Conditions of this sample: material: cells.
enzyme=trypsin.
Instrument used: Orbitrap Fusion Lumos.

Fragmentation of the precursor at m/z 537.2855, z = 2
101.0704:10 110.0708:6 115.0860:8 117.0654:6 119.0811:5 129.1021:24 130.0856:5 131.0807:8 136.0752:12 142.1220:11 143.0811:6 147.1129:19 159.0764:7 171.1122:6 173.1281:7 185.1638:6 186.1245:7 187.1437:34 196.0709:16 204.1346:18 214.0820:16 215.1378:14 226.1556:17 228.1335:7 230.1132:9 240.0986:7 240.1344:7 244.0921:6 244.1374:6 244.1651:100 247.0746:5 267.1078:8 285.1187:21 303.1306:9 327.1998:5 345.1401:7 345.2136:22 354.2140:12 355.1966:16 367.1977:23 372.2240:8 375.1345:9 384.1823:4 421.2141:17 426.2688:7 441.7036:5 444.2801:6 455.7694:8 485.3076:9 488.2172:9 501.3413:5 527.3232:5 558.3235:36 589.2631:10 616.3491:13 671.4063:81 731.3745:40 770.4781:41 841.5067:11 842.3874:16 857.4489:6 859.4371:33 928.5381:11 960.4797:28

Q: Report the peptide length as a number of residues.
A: A total of 9 residues.

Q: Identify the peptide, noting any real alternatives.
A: {"ITQDMLQPK": 0.99}

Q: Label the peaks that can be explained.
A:
- immonium Q, 101.0704
- y1-H2O, 129.1021
- y1-NH3, 130.0856
- y1, 147.1129
- a2, 187.1437
- b2, 215.1378
- y2-H2O, 226.1556
- y2, 244.1651
- internal-TQD, 345.1401
- y3-H2O, 354.2140
- y3-NH3, 355.1966
- y3, 372.2240
- internal-QDM, 375.1345
- y7-H2O²⁺, 421.2141
- y4, 485.3076
- internal-QDML, 488.2172
- b5, 589.2631
- y5, 616.3491
- y6, 731.3745
- y7, 859.4371
- y8, 960.4797
Likely interfering peptide: GSSAVLNVTPK, charge 2, m/z 536.80; its peaks: b4 303.1306, y3 345.2136, y4 444.2801, y5 558.3235, y6 671.4063, y7 770.4781